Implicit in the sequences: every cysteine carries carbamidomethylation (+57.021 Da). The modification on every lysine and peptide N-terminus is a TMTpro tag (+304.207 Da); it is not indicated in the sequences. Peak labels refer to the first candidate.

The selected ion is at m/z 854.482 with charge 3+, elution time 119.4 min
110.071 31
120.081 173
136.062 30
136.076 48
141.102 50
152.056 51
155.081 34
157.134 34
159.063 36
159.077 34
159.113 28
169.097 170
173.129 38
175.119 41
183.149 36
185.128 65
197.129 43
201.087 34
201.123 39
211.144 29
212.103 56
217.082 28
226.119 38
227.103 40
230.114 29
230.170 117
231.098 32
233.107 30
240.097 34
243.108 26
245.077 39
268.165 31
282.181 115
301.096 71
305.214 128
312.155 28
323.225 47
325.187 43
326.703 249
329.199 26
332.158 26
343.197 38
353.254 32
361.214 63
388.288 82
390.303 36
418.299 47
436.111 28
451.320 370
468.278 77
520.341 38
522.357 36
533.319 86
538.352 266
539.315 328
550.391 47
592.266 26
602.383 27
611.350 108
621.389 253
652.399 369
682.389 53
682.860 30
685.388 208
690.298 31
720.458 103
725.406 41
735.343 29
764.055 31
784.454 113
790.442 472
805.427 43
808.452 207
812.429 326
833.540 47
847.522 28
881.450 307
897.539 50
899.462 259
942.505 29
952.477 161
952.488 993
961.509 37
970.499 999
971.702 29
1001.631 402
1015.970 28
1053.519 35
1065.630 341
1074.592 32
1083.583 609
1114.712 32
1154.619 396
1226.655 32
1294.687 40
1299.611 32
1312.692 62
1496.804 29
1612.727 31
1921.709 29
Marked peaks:
- y1 +K, 451.320
- y2 +S, 538.352
- y3 +M(+15.99), 685.388
- y3++, 343.197
- y4 +V, 784.454
- y5 +L, 897.539
- y7 +PA, 1065.630
- y7++, 533.319
- b1 +Y, 468.278
- b2 +A, 539.315
- b3 +I, 652.399
- b4 +C, 812.429
- b5 +S, 899.462
- b6 +A, 970.499
- b7 +L, 1083.583
- b8 +A, 1154.619
- b10 +AS, 1312.692
- b12 +AL, 1496.804
- y2-H2O, 520.341
- y3-CH4SO, 621.389
- y4-CH4SO, 720.458
- y5-CH4SO, 833.540
- y7-CH4SO, 1001.631
- y8-CH4SO, 1114.712
- b5-H2O, 881.450
- b6-H2O, 952.488
- b10-H2O, 1294.687
- a6, 942.505
- internal PA-CO, 141.102
- internal AI-CO, 157.134
- internal SA, 159.077
- internal PA, 169.097
- internal LP-CO, 183.149
- internal AI, 185.128
- internal LP, 211.144
- internal AAS-H2O, 212.103
- internal AAS, 230.114
- internal ALP, 282.181
- imm. Y, 136.076
- cleaved tag, 305.214
Candidates, best first:
#1 YAICSALAASALPALVM(+15.99)SK: 0.99
Calculated mass: 2560.4254 Da
Intensity explained: 70%
Bond coverage: 15 of 18
Source protein: Large ribosomal subunit protein uL4 (Rpl4, Q9D8E6)
Organism: Mus musculus
Measured neutral mass: 2560.424 Da
Order not shown by the fragments: A9-S10, A11-L12, P13-A14

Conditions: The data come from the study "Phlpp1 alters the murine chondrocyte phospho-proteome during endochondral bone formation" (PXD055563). Source organism: Mus musculus. Experimental condition: material: chondrocytes; extract: phosphopeptide enriched (Fe-NTA); fraction: 05. Proteolytic enzyme: trypsin. What were the spectra measured on? Orbitrap Fusion Lumos.